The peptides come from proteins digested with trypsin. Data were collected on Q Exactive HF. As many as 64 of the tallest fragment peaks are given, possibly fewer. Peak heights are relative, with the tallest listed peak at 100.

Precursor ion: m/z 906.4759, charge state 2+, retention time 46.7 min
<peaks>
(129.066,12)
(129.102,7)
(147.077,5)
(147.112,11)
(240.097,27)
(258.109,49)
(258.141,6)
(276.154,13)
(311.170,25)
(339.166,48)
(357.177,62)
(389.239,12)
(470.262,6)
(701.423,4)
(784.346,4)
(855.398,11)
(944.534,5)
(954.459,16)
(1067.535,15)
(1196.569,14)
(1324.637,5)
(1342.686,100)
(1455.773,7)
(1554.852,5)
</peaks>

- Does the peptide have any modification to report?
  No, none to report.

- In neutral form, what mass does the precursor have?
  First m/z − 1.00728, then × 2: 1810.937 Da.

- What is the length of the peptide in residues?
  17 residues long.

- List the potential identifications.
  EQVLPGEDKDAAAVLEK (high, 99%)

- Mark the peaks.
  [(129.10, "y1-H2O"), (147.11, "y1"), (240.10, "b2-H2O"), (258.11, "b2"), (258.14, "y2-H2O"), (276.15, "y2"), (339.17, "b3-H2O"), (357.18, "b3"), (389.24, "y3"), (470.26, "b4"), (701.42, "y7"), (944.53, "y9"), (1324.64, "b13"), (1342.69, "y13"), (1455.77, "y14"), (1554.85, "y15")]

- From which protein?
  NAD(P)H-quinone dehydrogenase (F6W70_15255, A0AAD3ZYS6, Microbacterium maritypicum), residues 227 to 243; the same sequence is also encoded elsewhere (other genes: 2).